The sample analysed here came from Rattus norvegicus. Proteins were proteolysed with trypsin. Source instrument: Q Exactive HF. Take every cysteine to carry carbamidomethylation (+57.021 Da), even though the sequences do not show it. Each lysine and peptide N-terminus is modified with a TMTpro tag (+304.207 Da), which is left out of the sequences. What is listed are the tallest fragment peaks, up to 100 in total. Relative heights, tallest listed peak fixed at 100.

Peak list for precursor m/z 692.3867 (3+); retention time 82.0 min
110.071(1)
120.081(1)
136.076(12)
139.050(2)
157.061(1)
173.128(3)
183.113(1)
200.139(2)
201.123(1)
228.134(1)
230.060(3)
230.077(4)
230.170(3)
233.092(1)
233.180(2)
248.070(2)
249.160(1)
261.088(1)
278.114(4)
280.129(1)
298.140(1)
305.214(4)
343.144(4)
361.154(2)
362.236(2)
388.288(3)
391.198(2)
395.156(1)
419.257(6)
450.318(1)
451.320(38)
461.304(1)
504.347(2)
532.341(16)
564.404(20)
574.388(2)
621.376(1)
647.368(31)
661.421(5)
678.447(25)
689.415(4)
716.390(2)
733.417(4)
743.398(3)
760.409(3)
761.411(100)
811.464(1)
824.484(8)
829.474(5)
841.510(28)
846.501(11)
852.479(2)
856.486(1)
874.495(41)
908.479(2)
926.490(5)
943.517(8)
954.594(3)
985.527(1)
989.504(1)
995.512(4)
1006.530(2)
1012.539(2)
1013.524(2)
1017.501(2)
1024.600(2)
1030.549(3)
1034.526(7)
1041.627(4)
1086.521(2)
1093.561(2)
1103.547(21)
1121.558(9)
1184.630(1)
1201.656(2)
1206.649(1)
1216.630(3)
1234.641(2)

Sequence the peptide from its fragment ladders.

The precursor is at m/z 692.3867, its charge is 3+, and its neutral mass is 2074.138 Da.

The y series goes from the C-terminus, and its starting value is water plus a proton (19.018):
y1 451.320: +432.302 = K(+304.21)
y2 564.404: +113.084 = L/I
y3 678.447: +114.043 = N
y4 841.510: +163.063 = Y
y5 954.594: +113.084 = L/I
y6 1041.627: +87.033 = S
y7 1201.656: +160.029 = C(+57.02)
Between the last y ion and the whole peptide (MH+): 873.49 = an unread stretch

b ions in order from the N-terminus, measured from a proton (1.007):
b1 362.236: +361.229 = G with the terminal +304.21
b2 419.257: +57.021 = G
b3 532.341: +113.084 = L/I
b4 647.368: +115.027 = D
b5 761.411: +114.043 = N
b6 874.495: +113.084 = L/I
b7 1034.526: +160.031 = C(+57.02)
b8 1121.558: +87.032 = S
b9 1234.641: +113.083 = L/I

Calculated mass 2074.138 Da; matched peptide GGLDNICSIYNLK. Telling L from I takes more than these masses.

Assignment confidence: firm
Peak identities: 761.41 b5 | 874.50 b6 | 451.32 y1 | 647.37 b4 | 841.51 y4 | 678.45 y3 | 1103.55 b8-H2O | 564.40 y2 | 532.34 b3 | 136.08 imm(Y) | 846.50 a6 | 1121.56 b8 | 824.48 y4-NH3 | 1034.53 b7 | 419.26 b2 | 661.42 y3-NH3 | 278.11 int(YN) | 305.21 intact tag | 343.14 int(ICS-H2O) | 1041.63 y6 | 230.08 int(DN) | 733.42 a5 | 954.59 y5 | 173.13 int(SI-CO) | 743.40 b5-H2O | 1216.63 b9-H2O | 230.06 int(CS-H2O) | 1201.66 y7 | 504.35 a3 | 200.14 int(NI-CO) | 362.24 b1 | 248.07 int(CS) | 1017.50 b7-NH3 | 1006.53 a7 | 1234.64 b9 | 1093.56 a8 | 361.15 int(ICS) | 391.20 int(IYN) | 1024.60 y6-NH3 | 1206.65 a9 | 183.11 int(SI-H2O) | 856.49 b6-H2O | 201.12 int(SI) | 1184.63 y7-NH3 | 228.13 int(NI)